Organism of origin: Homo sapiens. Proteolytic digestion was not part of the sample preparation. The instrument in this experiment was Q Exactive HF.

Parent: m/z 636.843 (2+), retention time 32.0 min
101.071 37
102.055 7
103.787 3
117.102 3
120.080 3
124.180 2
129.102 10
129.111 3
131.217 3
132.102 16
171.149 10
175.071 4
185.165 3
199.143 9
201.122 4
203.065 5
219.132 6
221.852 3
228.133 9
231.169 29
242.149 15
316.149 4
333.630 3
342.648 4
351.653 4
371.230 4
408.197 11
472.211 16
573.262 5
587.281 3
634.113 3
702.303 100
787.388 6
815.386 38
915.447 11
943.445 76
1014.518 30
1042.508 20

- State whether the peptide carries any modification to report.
  No modification to report.

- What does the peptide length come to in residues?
  Residues: 11.

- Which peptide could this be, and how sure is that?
  READTEIQVVL, almost certain, 99%

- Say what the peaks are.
  702.30  b6
943.45  b8
815.39  b7
101.07  imm. Q
1014.52  a9
231.17  y2
1042.51  b9
132.10  y1
472.21  b4
242.15  internal-IQ
408.20  b7++
915.45  a8
171.15  internal-VV-CO
228.13  internal-QV
199.14  internal-VV
102.06  imm. E
787.39  a7
573.26  b5
351.65  b6++
342.65  b6-H2O++